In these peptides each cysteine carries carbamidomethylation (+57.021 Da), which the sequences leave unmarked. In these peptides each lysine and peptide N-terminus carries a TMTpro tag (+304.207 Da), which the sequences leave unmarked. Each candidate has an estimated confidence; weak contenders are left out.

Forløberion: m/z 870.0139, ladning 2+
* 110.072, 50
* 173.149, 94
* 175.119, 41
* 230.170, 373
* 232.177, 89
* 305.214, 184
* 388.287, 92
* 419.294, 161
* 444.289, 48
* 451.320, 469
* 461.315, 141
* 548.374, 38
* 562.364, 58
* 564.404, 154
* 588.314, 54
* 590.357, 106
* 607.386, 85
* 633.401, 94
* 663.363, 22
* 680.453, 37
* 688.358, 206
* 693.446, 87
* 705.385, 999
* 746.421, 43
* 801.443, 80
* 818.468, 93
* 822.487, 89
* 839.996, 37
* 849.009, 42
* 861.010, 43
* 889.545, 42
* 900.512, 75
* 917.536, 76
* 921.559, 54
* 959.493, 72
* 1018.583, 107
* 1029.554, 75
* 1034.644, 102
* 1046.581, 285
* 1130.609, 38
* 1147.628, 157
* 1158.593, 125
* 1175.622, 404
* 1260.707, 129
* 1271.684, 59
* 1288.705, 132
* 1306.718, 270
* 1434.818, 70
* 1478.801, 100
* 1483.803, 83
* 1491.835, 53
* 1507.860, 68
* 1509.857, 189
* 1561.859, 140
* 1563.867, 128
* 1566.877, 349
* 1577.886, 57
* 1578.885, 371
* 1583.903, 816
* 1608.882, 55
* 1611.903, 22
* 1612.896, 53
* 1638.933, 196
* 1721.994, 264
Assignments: y(1) +K at 451.320; y(2) +I at 564.404; y(3) +E at 693.446; y(4) +E at 822.487; y(5) +V at 921.559; y(6) +L at 1034.644; b(1) +R at 461.315; b(2) +E at 590.357; b(3) +D at 705.385; b(4) +L at 818.468; b(5) +V at 917.536; b(6) +E at 1046.581; b(7) +E at 1175.622; b(7)^2+ at 588.314; b(8) +I at 1288.705; y(8)-18 at 1260.707; b(3)-17 at 688.358; b(4)-17 at 801.443; b(5)-17 at 900.512; b(6)-17 at 1029.554; b(7)-17 at 1158.593; b(8)-17 at 1271.684; a(2) at 562.364; a(5) at 889.545; a(6) at 1018.583; a(7) at 1147.628; precursor-18^2+ at 861.010; intact tag at 305.214
First choice: REDLVEEIK [0.99]
Mods: only the fixed ones; Theoretical neutral mass: 1738.0122 Da; Cleavages seen: 8 of 8; Protein: Histidine--tRNA ligase, cytoplasmic (HARS1, P12081); Protein positions: 491-499; Order not shown by the fragments: none

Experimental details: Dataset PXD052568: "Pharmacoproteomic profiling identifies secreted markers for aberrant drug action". Taxon: Homo sapiens. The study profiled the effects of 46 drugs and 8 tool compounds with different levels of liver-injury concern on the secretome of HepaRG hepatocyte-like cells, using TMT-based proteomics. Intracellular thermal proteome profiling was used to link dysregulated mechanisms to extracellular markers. Sample details: strain: HepaRG. Digestion was done with trypsin.